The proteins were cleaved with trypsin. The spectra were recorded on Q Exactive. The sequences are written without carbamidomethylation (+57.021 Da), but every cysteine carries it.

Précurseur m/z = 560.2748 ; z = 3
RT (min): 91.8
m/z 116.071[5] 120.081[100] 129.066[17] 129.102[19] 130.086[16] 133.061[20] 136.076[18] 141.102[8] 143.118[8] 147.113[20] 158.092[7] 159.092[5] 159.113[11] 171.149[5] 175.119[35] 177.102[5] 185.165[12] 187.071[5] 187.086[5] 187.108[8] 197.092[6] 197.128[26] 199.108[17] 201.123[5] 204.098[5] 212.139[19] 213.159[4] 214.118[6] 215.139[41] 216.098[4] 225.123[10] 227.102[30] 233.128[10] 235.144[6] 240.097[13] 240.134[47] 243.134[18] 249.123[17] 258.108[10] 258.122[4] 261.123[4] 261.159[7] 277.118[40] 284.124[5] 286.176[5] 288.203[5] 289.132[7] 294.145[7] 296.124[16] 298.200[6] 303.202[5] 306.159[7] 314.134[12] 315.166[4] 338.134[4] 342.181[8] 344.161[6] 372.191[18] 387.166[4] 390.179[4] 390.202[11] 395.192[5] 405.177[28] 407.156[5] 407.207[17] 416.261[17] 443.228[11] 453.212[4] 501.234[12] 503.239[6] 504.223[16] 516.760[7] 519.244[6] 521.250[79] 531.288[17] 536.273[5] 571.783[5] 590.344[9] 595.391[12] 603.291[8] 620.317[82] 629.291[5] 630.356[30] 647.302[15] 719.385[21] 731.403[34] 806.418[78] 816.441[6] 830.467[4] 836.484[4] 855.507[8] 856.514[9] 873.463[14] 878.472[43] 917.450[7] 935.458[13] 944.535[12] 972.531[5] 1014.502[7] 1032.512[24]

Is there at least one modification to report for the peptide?
No modification to report.

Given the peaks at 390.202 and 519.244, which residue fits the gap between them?
Gap 129.042: glutamate (E), residue mass 129.043.

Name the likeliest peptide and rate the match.
EIFEQPESVVNTMR
Match confidence: 99%
Close rivals: none in contention

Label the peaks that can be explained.
y1 at 175.119 | y2 at 306.159 | y3 at 407.207 | y4 at 521.250 | y5 at 620.317 | y6 at 719.385 | y7 at 806.418 | y8 at 935.458 | y9 at 1032.512 | y9^2 at 516.760 | b2 at 243.134 | b3 at 390.202 | b4 at 519.244 | b5 at 647.302 | y1-NH3 at 158.092 | y2-NH3 at 289.132 | y3-NH3 at 390.179 | y4-H2O at 503.239 | y4-NH3 at 504.223 | y5-NH3 at 603.291 | y8-H2O at 917.450 | y9-H2O at 1014.502 | y10-H2O^2 at 571.783 | b2-H2O at 225.123 | b3-H2O at 372.191 | b4-H2O at 501.234 | b5-H2O at 629.291 | a2 at 215.139 | internal-SV-CO at 159.113 | internal-SV at 187.108 | internal-PE-CO at 199.108 | internal-VN at 214.118 | internal-NT at 216.098 | internal-PE at 227.102 | internal-EQ-H2O at 240.097 | internal-FE-CO at 249.123 | internal-EQ at 258.108 | internal-IF at 261.159 | internal-FE at 277.118 | internal-SVV at 286.176 | internal-PES-H2O at 296.124 | internal-PES at 314.134 | internal-VNT at 315.166 | internal-FEQ-H2O at 387.166 | internal-FEQ at 405.177 | imm(F) at 120.081

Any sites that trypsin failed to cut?
The peptide contains none.